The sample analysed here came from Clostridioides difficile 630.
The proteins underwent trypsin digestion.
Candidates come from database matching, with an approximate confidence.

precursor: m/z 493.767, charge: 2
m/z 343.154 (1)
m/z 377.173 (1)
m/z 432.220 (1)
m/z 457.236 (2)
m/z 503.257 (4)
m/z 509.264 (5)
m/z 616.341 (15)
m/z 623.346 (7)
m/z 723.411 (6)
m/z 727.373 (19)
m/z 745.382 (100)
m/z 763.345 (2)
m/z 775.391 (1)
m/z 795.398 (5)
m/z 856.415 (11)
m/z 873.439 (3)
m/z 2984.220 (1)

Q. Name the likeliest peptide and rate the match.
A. IQELAEGAR (0.99)

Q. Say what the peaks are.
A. 745.382 y7; 727.373 y7-H2O; 616.341 y6; 856.415 y8-NH3; 503.257 y5; 873.439 y8; 432.220 y4

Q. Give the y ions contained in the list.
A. y4, y5, y6, y7 and y8.

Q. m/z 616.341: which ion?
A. The ion observed at m/z 616.341 is y6. It represents the last 6 residues (LAEGAR), charge 1+.

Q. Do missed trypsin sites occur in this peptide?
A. Zero.